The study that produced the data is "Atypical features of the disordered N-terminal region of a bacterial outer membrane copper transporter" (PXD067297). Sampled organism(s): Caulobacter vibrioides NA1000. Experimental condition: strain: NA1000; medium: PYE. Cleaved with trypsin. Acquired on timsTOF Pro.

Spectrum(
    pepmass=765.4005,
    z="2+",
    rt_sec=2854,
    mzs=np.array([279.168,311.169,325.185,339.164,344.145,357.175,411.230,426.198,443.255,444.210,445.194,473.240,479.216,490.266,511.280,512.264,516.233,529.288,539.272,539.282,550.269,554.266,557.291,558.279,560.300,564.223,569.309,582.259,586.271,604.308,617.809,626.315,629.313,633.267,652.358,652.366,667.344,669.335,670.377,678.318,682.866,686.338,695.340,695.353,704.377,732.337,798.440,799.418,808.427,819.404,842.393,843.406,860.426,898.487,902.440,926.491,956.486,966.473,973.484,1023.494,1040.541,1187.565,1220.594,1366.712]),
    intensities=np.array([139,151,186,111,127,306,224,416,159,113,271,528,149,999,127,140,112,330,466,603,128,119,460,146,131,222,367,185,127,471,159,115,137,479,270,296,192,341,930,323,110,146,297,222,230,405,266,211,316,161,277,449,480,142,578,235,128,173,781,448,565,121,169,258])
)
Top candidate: EVQSLIQQNPNLF
Certainty: 0.99
Calculated mass: 1528.7886 Da
Precursor mass error: -1.4 ppm
Backbone bonds with an ion: 8 of 12
From protein: YnbE-like lipoprotein (CCNA_03666, A0A0H3CDP7)
Location: 49-61
Protein's organism: Caulobacter vibrioides
Order not fixed by the main ion series: E1-Q3, P10-N11, L12-F13
What each peak is: [(490.266, "y4"), (670.377, "b6"), (539.282, "b5-H2O"), (1040.541, "b9"), (473.240, "y4-NH3"), (860.426, "y7"), (604.308, "y5"), (557.291, "b5"), (843.406, "y7-NH3"), (426.198, "b4-H2O"), (357.175, "b3"), (652.366, "b6-H2O"), (798.440, "b7"), (926.491, "b8"), (325.185, "internal PNL"), (279.168, "y2"), (956.486, "y8-NH3"), (444.210, "b4"), (339.164, "b3-H2O")]
Looks chimeric with: SIEDLAGLVPDDMR, 2+, precursor 765.88. Ions: b4 445.194, b5 558.279, b6 629.313, y5 633.267, b7 686.338, y6 732.337, b8 799.418, b9 898.487, y8 902.440